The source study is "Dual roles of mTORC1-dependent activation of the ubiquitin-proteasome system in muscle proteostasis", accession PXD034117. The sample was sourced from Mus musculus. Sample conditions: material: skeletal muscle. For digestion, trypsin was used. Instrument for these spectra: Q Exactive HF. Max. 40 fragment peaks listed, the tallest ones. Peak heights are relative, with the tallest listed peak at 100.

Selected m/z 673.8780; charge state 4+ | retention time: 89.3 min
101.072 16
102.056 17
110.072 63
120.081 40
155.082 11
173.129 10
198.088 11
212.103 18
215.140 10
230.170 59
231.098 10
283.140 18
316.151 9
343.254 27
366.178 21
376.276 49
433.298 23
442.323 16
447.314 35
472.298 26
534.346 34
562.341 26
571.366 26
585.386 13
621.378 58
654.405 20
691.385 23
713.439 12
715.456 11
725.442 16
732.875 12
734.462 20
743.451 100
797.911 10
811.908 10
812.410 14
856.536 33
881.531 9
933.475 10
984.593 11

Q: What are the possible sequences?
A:
#1 [TMT6plex]-LVETAIQSLDEPGGATFLSSAK[TMT6plex]: 99%

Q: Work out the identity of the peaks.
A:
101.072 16 Imm-Q
102.056 17 Imm-E
110.072 63 n/a
120.081 40 Imm-F
155.082 11 internal-PG
173.129 10 n/a
198.088 11 n/a
212.103 18 internal-PGG
215.140 10 n/a
230.170 59 whole tag
231.098 10 internal-ET
283.140 18 internal-PGGA
316.151 9 internal-SLD
343.254 27 b1+
366.178 21 n/a
376.276 49 y1+
433.298 23 n/a
442.323 16 b2+
447.314 35 y2+
472.298 26 n/a
534.346 34 y3+
562.341 26 n/a
571.366 26 b3+
585.386 13 n/a
621.378 58 y4+
654.405 20 b4-H2O+
691.385 23 n/a
713.439 12 n/a
715.456 11 a5+
725.442 16 b5-H2O+
732.875 12 n/a
734.462 20 y5+
743.451 100 b5+
797.911 10 n/a
811.908 10 n/a
812.410 14 n/a
856.536 33 b6+
881.531 9 y6+
933.475 10 n/a
984.593 11 b7+

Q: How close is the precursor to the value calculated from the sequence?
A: Calculated m/z: 673.8757; error: +3.4 ppm.

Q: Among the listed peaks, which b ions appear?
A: b1, b2, b3, b5, b6 and b7.